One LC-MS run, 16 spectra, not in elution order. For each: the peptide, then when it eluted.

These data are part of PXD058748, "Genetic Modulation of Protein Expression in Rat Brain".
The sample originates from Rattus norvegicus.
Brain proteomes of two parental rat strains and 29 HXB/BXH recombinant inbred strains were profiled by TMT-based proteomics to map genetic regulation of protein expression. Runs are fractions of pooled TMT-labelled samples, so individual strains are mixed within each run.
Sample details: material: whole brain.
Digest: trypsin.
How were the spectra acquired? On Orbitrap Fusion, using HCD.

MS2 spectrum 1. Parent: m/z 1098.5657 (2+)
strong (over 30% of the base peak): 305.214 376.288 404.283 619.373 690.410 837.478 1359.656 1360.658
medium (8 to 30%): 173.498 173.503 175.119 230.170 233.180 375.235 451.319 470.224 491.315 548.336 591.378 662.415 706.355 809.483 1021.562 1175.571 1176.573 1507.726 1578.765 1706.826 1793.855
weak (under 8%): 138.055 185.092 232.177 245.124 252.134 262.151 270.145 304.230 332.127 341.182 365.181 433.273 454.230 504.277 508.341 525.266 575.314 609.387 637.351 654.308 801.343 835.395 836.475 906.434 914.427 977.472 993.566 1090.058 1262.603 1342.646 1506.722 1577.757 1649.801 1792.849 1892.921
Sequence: (+304.21)-VSGAAFPSPTAAEMAEISR, secure, 99%
Interpreted peaks:
y1: 175.119
internal-PS: 185.092
y2-NH3: 245.124
internal-PTA-H2O: 252.134
y2: 262.151
internal-PTA: 270.145
whole tag: 305.214
internal-AEM: 332.127
internal-PTAA: 341.182
y3: 375.235
a1: 376.288
b1: 404.283
internal-PSPTA: 454.230
internal-PTAAE: 470.224
b2: 491.315
y4: 504.277
internal-PSPTAA: 525.266
b3: 548.336
y5: 575.314
a4: 591.378
b4: 619.373
a5: 662.415
b5: 690.410
y6: 706.355
a6: 809.483
y7: 835.395
b6: 837.478
y8: 906.434
y9: 977.472
a8: 993.566
b8: 1021.562
p-NH3++: 1090.058
y11: 1175.571
y11 isotope: 1176.573
y12: 1262.603
y13: 1359.656
y13 isotope: 1360.658
y14: 1506.722
y15: 1577.757
y18: 1792.849
Eluted at 81.6 min

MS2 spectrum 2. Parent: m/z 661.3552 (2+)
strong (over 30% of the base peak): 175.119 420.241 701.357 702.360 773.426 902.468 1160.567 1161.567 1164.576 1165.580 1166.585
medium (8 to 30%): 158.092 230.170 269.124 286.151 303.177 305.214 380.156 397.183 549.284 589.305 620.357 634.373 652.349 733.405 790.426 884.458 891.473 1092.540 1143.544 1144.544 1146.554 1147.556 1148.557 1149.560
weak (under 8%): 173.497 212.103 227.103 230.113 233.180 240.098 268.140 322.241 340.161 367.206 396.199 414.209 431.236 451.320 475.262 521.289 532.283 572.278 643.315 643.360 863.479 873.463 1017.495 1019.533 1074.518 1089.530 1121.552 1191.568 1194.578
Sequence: (+304.21)-DELAGTQQR, secure, 99%
Interpreted peaks:
y1-NH3: 158.092
y1: 175.119
internal-AGT-H2O: 212.103
internal-AGT: 230.113
y2-NH3: 286.151
y2: 303.177
whole tag: 305.214
y3-NH3: 414.209
b1: 420.241
y3: 431.236
a2: 521.289
y4: 532.283
b2: 549.284
y5-NH3: 572.278
y5: 589.305
a3: 634.373
y6-NH3: 643.315
p-H2O++: 652.349
b4: 733.405
y7: 773.426
b5: 790.426
a6: 863.479
b6-H2O: 873.463
y8-H2O: 884.458
b6: 891.473
y8: 902.468
b7: 1019.533
Eluted at 16.5 min

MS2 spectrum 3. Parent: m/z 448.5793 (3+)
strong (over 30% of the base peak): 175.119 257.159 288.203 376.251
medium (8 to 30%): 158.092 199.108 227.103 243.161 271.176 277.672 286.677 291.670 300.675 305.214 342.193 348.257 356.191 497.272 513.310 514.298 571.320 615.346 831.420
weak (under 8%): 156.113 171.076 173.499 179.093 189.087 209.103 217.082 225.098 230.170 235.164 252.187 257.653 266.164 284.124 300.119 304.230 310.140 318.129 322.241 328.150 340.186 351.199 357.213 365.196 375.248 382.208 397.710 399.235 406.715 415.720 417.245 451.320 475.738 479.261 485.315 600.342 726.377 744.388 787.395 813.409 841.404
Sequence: (+304.21)-AHSETPEIR, secure, 99%
Interpreted peaks:
y1-NH3: 158.092
y1: 175.119
internal-SE-CO: 189.087
internal-TP: 199.108
internal-SE: 217.082
internal-HS: 225.098
internal-PE: 227.103
b2++: 257.159
y4++: 257.653
y2-NH3: 271.176
y2: 288.203
b3-H2O++: 291.670
internal-SET-H2O: 300.119
b3++: 300.675
whole tag: 305.214
internal-ETP-H2O: 310.140
internal-SET: 318.129
internal-ETP: 328.150
internal-PEI: 340.186
a1: 348.257
b4-H2O++: 356.191
b4++: 365.196
b1: 376.251
y3-H2O: 399.235
b5-H2O++: 406.715
b5++: 415.720
y3: 417.245
y8-H2O++: 475.738
a2: 485.315
y4-NH3: 497.272
b2: 513.310
y4: 514.298
b3: 600.342
y5: 615.346
y6-H2O: 726.377
y6: 744.388
y7-H2O: 813.409
y7: 831.420
Eluted at 14.9 min

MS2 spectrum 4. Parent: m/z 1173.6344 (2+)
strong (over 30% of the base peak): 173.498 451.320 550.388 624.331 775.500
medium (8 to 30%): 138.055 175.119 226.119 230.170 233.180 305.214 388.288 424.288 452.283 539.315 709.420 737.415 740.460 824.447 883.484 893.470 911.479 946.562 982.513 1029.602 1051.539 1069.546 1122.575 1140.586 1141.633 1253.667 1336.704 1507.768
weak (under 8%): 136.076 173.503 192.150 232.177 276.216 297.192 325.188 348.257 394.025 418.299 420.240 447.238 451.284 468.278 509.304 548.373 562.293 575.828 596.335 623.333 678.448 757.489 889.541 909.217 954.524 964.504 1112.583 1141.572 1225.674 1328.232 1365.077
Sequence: (+304.21)-FGDLSSASAIM(+15.99)GNPQVK(+304.21), secure, 99%
Interpreted peaks:
internal-PQ: 226.119
whole tag: 305.214
internal-PQV: 325.188
a1: 424.288
y1: 451.320
b1: 452.283
b2: 509.304
y2: 550.388
a3: 596.335
b3: 624.331
y3: 678.448
a4: 709.420
b4: 737.415
y4-H2O: 757.489
y4: 775.500
b5: 824.447
a6: 883.484
y5: 889.541
b6-H2O: 893.470
b6: 911.479
y6: 946.562
a7: 954.524
b7-H2O: 964.504
b7: 982.513
y7-CH4SO: 1029.602
b8-H2O: 1051.539
b8: 1069.546
a9: 1112.583
b9-H2O: 1122.575
b9: 1140.586
p-CH4SO++: 1141.633
a10: 1225.674
b10: 1253.667
b11-CH4SO: 1336.704
b13-CH4SO: 1507.768
Eluted at 83.3 min

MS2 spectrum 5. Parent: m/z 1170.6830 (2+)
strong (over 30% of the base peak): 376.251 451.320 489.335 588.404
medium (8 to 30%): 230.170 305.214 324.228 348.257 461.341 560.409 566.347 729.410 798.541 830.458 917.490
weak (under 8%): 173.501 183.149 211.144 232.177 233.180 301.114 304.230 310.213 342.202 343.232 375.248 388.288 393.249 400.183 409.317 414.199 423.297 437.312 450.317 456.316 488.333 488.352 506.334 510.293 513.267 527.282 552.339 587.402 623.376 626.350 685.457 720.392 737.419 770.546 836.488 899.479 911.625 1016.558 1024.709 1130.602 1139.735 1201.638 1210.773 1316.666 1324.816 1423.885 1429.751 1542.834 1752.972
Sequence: (+304.21)-AIVPILLDANVSTYDK(+304.21), secure, 99%
Interpreted peaks:
internal-PI-CO: 183.149
internal-PI: 211.144
internal-DAN: 301.114
whole tag: 305.214
internal-IVP: 310.213
internal-PIL: 324.228
internal-LLD: 342.202
a1: 348.257
b1: 376.251
internal-DANV: 400.183
internal-LDAN: 414.199
internal-IVPI: 423.297
internal-PILL: 437.312
y1: 451.320
a2: 461.341
b2: 489.335
internal-PILLD: 552.339
a3: 560.409
y2: 566.347
b3: 588.404
internal-PILLDA: 623.376
b4: 685.457
y3: 729.410
a5: 770.546
b5: 798.541
y4: 830.458
y5-H2O: 899.479
b6: 911.625
y5: 917.490
y6: 1016.558
b7: 1024.709
y7: 1130.602
b8: 1139.735
y8: 1201.638
b9: 1210.773
y9: 1316.666
b10: 1324.816
b11: 1423.885
y10: 1429.751
y11: 1542.834
y13: 1752.972
Eluted at 96.4 min

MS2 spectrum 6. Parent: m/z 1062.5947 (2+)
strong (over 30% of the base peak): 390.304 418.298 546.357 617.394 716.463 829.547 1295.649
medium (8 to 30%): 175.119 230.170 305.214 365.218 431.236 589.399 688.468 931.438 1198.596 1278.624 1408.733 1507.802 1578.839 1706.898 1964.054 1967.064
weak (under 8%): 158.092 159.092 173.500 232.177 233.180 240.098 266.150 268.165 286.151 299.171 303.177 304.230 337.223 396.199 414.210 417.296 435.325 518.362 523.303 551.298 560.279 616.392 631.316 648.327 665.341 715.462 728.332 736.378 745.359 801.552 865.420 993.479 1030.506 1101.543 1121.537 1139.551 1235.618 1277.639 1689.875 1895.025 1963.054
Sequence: (+304.21)-LQAVLPPAVWNAEQQR, secure, 99%
Interpreted peaks:
y1-NH3: 158.092
Imm-W: 159.092
y1: 175.119
internal-PPA: 266.150
internal-PAV: 268.165
y2-NH3: 286.151
internal-QAV: 299.171
y2: 303.177
whole tag: 305.214
internal-PPAV: 365.218
a1: 390.304
y3-NH3: 414.210
b1: 418.298
y3: 431.236
a2: 518.362
b2: 546.357
internal-PPAVW: 551.298
y4: 560.279
a3: 589.399
b3: 617.394
y5: 631.316
y11++: 648.327
internal-PPAVWN: 665.341
a4: 688.468
b4: 716.463
y6-NH3: 728.332
y6: 745.359
a5: 801.552
b5: 829.547
y7: 931.438
y8: 1030.506
y9: 1101.543
y10: 1198.596
y11-H2O: 1277.639
y11-NH3: 1278.624
y11: 1295.649
y12: 1408.733
y13: 1507.802
y14: 1578.839
y15-NH3: 1689.875
y15: 1706.898
Eluted at 92.6 min

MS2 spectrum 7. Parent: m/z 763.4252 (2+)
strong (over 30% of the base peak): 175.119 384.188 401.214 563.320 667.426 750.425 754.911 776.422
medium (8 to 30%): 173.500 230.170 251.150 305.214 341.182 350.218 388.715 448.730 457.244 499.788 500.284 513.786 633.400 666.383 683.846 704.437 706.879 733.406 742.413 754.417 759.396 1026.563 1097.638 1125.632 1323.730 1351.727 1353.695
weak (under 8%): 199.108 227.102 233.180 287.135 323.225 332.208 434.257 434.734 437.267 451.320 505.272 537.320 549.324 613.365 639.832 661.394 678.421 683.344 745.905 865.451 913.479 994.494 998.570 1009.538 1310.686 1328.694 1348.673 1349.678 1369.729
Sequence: (+304.21)-AREDHLVPER, secure, 99%
Interpreted peaks:
y1: 175.119
internal-PE-CO: 199.108
internal-PE: 227.102
internal-HL: 251.150
y2-NH3: 287.135
whole tag: 305.214
internal-HLV: 350.218
y3-NH3: 384.188
y3: 401.214
b5-NH3++: 448.730
b5++: 457.244
y4: 500.284
b6-NH3++: 505.272
b6++: 513.786
b7++: 563.320
y5: 613.365
a3: 633.400
b3: 661.394
y6-NH3: 733.406
y6: 750.425
p-H2O++: 754.417
p-NH3++: 754.911
b4-NH3: 759.396
b4: 776.422
y7: 865.451
b5: 913.479
y8: 994.494
a6: 998.570
b6-NH3: 1009.538
b6: 1026.563
a7: 1097.638
b7: 1125.632
a9: 1323.730
b9: 1351.727
Eluted at 16.4 min

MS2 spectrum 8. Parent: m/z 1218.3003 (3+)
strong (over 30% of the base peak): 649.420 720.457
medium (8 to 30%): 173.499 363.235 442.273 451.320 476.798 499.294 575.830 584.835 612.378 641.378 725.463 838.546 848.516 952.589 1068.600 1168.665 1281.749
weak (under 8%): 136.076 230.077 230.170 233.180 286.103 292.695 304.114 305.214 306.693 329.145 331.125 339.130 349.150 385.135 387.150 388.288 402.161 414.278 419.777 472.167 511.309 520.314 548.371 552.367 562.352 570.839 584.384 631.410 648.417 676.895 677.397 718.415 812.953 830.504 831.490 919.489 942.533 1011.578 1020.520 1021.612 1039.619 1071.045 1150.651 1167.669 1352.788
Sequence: (+304.21)-HGIILNSEIATNGETSDTVNDVGYQAPTK(+304.21), secure, 99%
Interpreted peaks:
Imm-Y: 136.076
internal-ND: 230.077
internal-TSD-H2O: 286.103
internal-TSD: 304.114
whole tag: 305.214
b3++: 306.693
internal-VND: 329.145
internal-NSE: 331.125
internal-GYQ: 349.150
b4++: 363.235
internal-TNGE: 402.161
a1: 414.278
b5++: 419.777
b1: 442.273
y1: 451.320
b6++: 476.798
b2: 499.294
b7-H2O++: 511.309
b7++: 520.314
y2: 552.367
b8-H2O++: 575.830
a3: 584.384
b8++: 584.835
b3: 612.378
y3-H2O: 631.410
b9++: 641.378
y3: 649.420
b10++: 676.895
b10++ isotope: 677.397
b11-H2O++: 718.415
y4: 720.457
b4: 725.463
b13++: 812.953
y5-H2O: 830.504
y5-NH3: 831.490
b5: 838.546
y5: 848.516
b15-NH3++: 919.489
b6: 952.589
y6: 1011.578
b17-NH3++: 1020.520
b7-H2O: 1021.612
b7: 1039.619
y7: 1068.600
b18-NH3++: 1071.045
b8-H2O: 1150.651
y8: 1167.669
b8: 1168.665
b9: 1281.749
b10: 1352.788
Eluted at 69.1 min

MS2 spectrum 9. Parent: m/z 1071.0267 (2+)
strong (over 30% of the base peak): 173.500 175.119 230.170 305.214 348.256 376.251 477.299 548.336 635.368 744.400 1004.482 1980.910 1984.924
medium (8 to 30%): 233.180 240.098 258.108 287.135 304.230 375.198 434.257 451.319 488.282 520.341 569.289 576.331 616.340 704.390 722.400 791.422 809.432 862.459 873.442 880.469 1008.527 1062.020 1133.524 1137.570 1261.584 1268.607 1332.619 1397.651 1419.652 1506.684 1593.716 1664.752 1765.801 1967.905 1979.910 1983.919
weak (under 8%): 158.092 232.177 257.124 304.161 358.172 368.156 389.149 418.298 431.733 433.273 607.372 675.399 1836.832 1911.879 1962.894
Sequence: (+304.21)-ATASSSAQEMEQQLAER, secure, 99%
Interpreted peaks:
y1-NH3: 158.092
y1: 175.119
internal-QE-H2O: 240.098
internal-QQ: 257.124
internal-QE: 258.108
y2-NH3: 287.135
y2: 304.161
whole tag: 305.214
a1: 348.256
y3-NH3: 358.172
y3: 375.198
b1: 376.251
internal-QEM: 389.149
b2: 477.299
y4: 488.282
a3: 520.341
b3: 548.336
a4: 607.372
y5: 616.340
b4: 635.368
b5-H2O: 704.390
b5: 722.400
y6: 744.400
b6-H2O: 791.422
b6: 809.432
b7-H2O: 862.459
y7: 873.442
b7: 880.469
y8: 1004.482
b8: 1008.527
p-H2O++: 1062.020
y9: 1133.524
b9: 1137.570
y10: 1261.584
b10: 1268.607
y11: 1332.619
b11: 1397.651
y12: 1419.652
y13: 1506.684
y14: 1593.716
y15: 1664.752
y16: 1765.801
Eluted at 53.5 min

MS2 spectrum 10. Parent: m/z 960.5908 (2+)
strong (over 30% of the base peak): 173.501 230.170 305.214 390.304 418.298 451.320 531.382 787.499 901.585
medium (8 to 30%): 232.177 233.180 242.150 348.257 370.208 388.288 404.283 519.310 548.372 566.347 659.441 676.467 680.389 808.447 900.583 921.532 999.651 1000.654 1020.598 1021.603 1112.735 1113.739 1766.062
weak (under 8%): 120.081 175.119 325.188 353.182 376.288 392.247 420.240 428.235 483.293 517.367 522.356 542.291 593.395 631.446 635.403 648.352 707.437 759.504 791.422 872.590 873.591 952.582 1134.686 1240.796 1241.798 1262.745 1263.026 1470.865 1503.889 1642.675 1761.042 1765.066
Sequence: (+304.21)-IIQQIVIQNDK(+304.21), secure, 99%
Interpreted peaks:
internal-IQ: 242.150
whole tag: 305.214
internal-IQQ: 370.208
a1: 390.304
b1: 418.298
y1: 451.320
internal-IQQI: 483.293
b2: 531.382
y2: 566.347
a3: 631.446
b3: 659.441
y3: 680.389
a4: 759.504
b4: 787.499
y4-NH3: 791.422
y4: 808.447
a5: 872.590
b5: 900.583
y5: 921.532
b6: 999.651
b6 isotope: 1000.654
y6: 1020.598
y6 isotope: 1021.603
b7: 1112.735
b7 isotope: 1113.739
b8: 1240.796
Eluted at 86.5 min

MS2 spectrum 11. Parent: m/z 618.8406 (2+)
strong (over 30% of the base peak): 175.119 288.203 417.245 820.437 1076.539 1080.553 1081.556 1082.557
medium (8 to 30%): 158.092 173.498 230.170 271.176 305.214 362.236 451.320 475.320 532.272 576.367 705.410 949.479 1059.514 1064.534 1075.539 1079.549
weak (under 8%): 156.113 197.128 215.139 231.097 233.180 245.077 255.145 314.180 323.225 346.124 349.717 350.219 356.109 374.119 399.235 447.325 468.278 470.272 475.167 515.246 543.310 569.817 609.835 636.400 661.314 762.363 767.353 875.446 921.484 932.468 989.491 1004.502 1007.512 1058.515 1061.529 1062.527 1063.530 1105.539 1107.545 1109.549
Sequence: (+304.21)-GLTEDEIR, secure, 99%
Interpreted peaks:
y1-NH3: 158.092
y1: 175.119
internal-LT-H2O: 197.128
internal-LT: 215.139
internal-TE: 231.097
internal-ED: 245.077
y2-NH3: 271.176
y2: 288.203
whole tag: 305.214
internal-TED: 346.124
internal-EDE-H2O: 356.109
b1: 362.236
internal-EDE: 374.119
y3-H2O: 399.235
y3: 417.245
a2: 447.325
internal-TEDE: 475.167
b2: 475.320
y4-NH3: 515.246
y4: 532.272
b3: 576.367
p-H2O++: 609.835
y5: 661.314
b4: 705.410
y6: 762.363
b5: 820.437
y7: 875.446
a6: 921.484
b6: 949.479
Eluted at 30.0 min

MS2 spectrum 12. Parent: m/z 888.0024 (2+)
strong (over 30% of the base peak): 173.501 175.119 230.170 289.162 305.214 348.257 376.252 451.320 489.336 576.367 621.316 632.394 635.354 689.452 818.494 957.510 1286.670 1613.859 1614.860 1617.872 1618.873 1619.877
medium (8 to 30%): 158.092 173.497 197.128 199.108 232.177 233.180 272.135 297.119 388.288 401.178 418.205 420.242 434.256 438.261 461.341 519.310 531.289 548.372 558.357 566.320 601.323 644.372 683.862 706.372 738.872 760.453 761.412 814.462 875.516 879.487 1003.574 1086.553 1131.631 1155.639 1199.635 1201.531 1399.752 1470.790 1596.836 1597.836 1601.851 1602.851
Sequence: (+304.21)-ALSLEGQQLIENR, secure, 99%
Interpreted peaks:
y1-NH3: 158.092
y1: 175.119
y2-NH3: 272.135
y2: 289.162
whole tag: 305.214
a1: 348.257
b1: 376.252
y3-NH3: 401.178
y3: 418.205
a2: 461.341
b2: 489.336
y4: 531.289
a3: 548.372
b3-H2O: 558.357
b3: 576.367
y5: 644.372
b4: 689.452
b5: 818.494
b6: 875.516
p-NH3++: 879.487
y8: 957.510
b7: 1003.574
y9: 1086.553
b8: 1131.631
y10: 1199.635
y11: 1286.670
y12: 1399.752
Eluted at 69.3 min

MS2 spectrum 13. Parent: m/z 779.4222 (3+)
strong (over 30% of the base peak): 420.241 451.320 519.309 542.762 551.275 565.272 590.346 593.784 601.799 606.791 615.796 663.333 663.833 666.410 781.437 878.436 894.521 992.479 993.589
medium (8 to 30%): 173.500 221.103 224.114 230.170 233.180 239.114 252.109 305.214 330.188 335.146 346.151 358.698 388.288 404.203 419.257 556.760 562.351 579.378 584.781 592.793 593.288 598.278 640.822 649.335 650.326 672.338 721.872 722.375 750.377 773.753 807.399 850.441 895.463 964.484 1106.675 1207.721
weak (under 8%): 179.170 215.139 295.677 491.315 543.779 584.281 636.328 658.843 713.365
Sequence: (+304.21)-DVAC(+57.02)GANHTLVLDSQK(+304.21), secure, 99%
Interpreted peaks:
internal-TL: 215.139
internal-HT-H2O: 221.103
internal-NH-CO: 224.114
internal-HT: 239.114
internal-NH: 252.109
whole tag: 305.214
b1: 420.241
y1: 451.320
a2: 491.315
b2: 519.309
b8-NH3++: 556.760
a3: 562.351
b8++: 565.272
y2: 579.378
b3: 590.346
b9-H2O++: 606.791
b9++: 615.796
b10-H2O++: 663.333
b10-H2O++ isotope: 663.833
y3: 666.410
b10++: 672.338
b11-NH3++: 713.365
b11++: 721.872
b4: 750.377
p-NH3+++: 773.753
y4: 781.437
b5: 807.399
a6: 850.441
b6: 878.436
y5: 894.521
a7: 964.484
b7: 992.479
y6: 993.589
y7: 1106.675
y8: 1207.721
Eluted at 46.9 min

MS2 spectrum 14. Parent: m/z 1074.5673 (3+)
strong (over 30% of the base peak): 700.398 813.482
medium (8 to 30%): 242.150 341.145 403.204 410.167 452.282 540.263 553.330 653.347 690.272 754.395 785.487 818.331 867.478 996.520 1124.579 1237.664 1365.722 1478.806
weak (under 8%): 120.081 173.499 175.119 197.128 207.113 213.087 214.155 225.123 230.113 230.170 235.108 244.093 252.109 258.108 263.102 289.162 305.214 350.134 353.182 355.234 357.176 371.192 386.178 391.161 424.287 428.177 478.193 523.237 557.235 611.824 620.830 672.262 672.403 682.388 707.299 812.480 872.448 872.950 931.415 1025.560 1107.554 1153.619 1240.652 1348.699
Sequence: (+304.21)-FTFIPDQSFDQLLQLQEITLHNNR, secure, 99%
Interpreted peaks:
Imm-F: 120.081
y1: 175.119
internal-SF-CO: 207.113
internal-PD: 213.087
internal-QL-CO: 214.155
internal-QE-CO: 230.113
internal-SF: 235.108
internal-QL: 242.150
internal-DQ: 244.093
internal-HN: 252.109
internal-QE: 258.108
internal-FD: 263.102
y2: 289.162
whole tag: 305.214
internal-PDQ: 341.145
internal-SFD: 350.134
internal-LQE-H2O: 353.182
internal-QLL: 355.234
internal-DQL: 357.176
internal-LQE: 371.192
y3-NH3: 386.178
internal-FDQ: 391.161
y3: 403.204
a1: 424.287
internal-PDQS: 428.177
b1: 452.282
internal-DQSF: 478.193
y4-NH3: 523.237
y4: 540.263
b2: 553.330
y5: 653.347
a3: 672.403
b3-H2O: 682.388
internal-PDQSFD: 690.272
b3: 700.398
y6: 754.395
a4: 785.487
b4: 813.482
y7: 867.478
y8: 996.520
b6: 1025.560
y9-NH3: 1107.554
y9: 1124.579
b7: 1153.619
y10: 1237.664
b8: 1240.652
y11-NH3: 1348.699
y11: 1365.722
y12: 1478.806
Eluted at 99.7 min

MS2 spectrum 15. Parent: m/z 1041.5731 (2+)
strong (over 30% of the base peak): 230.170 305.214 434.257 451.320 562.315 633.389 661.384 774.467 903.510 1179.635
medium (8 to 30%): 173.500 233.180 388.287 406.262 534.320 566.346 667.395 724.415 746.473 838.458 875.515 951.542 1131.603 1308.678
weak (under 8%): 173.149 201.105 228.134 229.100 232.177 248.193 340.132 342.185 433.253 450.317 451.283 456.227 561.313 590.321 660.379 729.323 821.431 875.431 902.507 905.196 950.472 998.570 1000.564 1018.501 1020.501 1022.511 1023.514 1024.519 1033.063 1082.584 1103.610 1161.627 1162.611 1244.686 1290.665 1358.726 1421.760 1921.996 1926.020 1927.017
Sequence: (+304.21)-EQVLEPMLNGTDK(+304.21), secure, 99%
Interpreted peaks:
internal-PM-CO: 201.105
internal-QV: 228.134
internal-PM: 229.100
whole tag: 305.214
internal-PML: 342.185
a1: 406.262
b1: 434.257
y1: 451.320
internal-PMLN: 456.227
a2: 534.320
b2: 562.315
y2: 566.346
y8++: 590.321
a3: 633.389
b3: 661.384
y3: 667.395
y4: 724.415
a4: 746.473
b4: 774.467
y5-NH3: 821.431
y5: 838.458
a5: 875.515
b5: 903.510
y6: 951.542
b6: 1000.564
p-NH3++: 1033.063
y7: 1082.584
a7: 1103.610
b7: 1131.603
y8-H2O: 1161.627
y8-NH3: 1162.611
y8: 1179.635
b8: 1244.686
y9-H2O: 1290.665
y9: 1308.678
b9: 1358.726
y10: 1421.760
Eluted at 73.6 min

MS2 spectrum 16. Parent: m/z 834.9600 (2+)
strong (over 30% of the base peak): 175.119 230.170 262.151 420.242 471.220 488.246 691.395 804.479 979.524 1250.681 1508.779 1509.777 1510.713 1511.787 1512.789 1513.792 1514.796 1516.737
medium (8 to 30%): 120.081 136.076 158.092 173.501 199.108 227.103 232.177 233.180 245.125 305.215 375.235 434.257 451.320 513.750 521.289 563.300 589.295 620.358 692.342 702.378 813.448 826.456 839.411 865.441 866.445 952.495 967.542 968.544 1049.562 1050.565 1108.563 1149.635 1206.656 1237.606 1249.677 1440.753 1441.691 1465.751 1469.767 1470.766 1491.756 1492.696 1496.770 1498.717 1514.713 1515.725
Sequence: (+304.21)-DTVAIYLTPESR, secure, 99%
Interpreted peaks:
Imm-Y: 136.076
y1-NH3: 158.092
y1: 175.119
y2-NH3: 245.125
y2: 262.151
whole tag: 305.215
b1: 420.242
y4-NH3: 471.220
y4: 488.246
b2: 521.289
y5: 589.295
b3: 620.358
b4: 691.395
y6: 702.378
b5: 804.479
y7: 865.441
b6: 967.542
b6 isotope: 968.544
y9: 1049.562
y11: 1249.677
Probable co-eluting peptide: (+304.21)-EEEFLTNELSR [z=2] - y3 375.235, b2 563.300, b3 692.342, b4 839.411, b5 952.495, y8 979.524, y9 1108.563, y10 1237.606
Eluted at 66.4 min